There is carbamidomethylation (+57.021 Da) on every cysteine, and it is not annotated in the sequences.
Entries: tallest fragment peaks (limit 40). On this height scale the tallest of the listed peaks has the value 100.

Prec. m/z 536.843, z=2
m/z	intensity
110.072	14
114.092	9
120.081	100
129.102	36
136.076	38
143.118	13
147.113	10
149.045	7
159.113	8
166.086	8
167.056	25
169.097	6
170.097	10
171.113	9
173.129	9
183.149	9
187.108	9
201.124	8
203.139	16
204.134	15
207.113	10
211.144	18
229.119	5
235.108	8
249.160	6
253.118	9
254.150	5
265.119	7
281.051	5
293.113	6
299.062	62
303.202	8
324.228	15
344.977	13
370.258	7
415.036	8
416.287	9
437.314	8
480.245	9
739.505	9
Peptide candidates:
  VSFPLILVGK [99%]
PTMs: none; Elemental formula: C53H89N11O12; Monoisotopic mass: 1071.6692 Da; Source protein: Apolipoprotein B (APOB, A0A3Q2HRX3); Protein positions: 3053-3062; Organism: Equus caballus; Stretches of unproven order: V1-S2, P4-I6
Assigned peaks: 120.081 = immonium F, 129.102 = y1-18, 147.113 = y1, 159.113 = a2, 169.097 = b2-18, 187.108 = b2, 204.134 = y2, 303.202 = y3, 324.228 = internal-PLI, 370.258 = y7(2+), 416.287 = y4, 437.314 = internal-PLIL, 739.505 = y7

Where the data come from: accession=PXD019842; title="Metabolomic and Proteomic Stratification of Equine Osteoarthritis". The sample under study is from Equus caballus. The protease here was trypsin. The mass spectrometer used for acquisition was Q Exactive.